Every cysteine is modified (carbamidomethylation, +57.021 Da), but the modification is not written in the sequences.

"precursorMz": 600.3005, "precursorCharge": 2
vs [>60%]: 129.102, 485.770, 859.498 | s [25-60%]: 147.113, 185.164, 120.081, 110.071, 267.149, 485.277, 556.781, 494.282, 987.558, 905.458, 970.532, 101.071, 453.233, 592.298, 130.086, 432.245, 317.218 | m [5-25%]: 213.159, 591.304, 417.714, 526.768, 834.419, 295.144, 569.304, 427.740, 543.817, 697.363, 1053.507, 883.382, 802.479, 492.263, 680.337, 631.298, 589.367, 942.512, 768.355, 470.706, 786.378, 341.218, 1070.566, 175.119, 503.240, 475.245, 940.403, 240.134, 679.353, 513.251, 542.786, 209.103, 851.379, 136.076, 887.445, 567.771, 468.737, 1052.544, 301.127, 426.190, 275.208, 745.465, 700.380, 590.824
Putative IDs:
1) FFAHQHN(+0.98)GIK (very strong, 99%)
Mods: deamidation on N7; Elemental formula: C56H78N16O14; Mass error: -1.6 ppm; Share of listed intensity explained: 50%; Bonds covered: 9 of 9; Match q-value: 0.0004; Order not fixed by the main ion series: none
Annotated peaks: y1 (147.113), y3 (317.218), y4 (432.245), y5 (569.304), y6 (697.363), y7 (834.419), y7++ (417.714), y8 (905.458), y8++ (453.233), y9++ (526.768), b2 (295.144), b4 (503.240), b5 (631.298), b6 (768.355), b7 (883.382), b8 (940.403), b8++ (470.706), y1-H2O (129.102), y1-NH3 (130.086), y6-NH3 (680.337), a2 (267.149), a4 (475.245), AH internal (209.103), Q immonium (101.071), H immonium (110.071), F immonium (120.081)

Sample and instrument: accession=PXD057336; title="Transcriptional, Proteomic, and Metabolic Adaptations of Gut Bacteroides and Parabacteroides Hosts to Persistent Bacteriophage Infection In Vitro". The sample was digested using trypsin. Fragmentation: HCD; instrument: Orbitrap Exploris 480.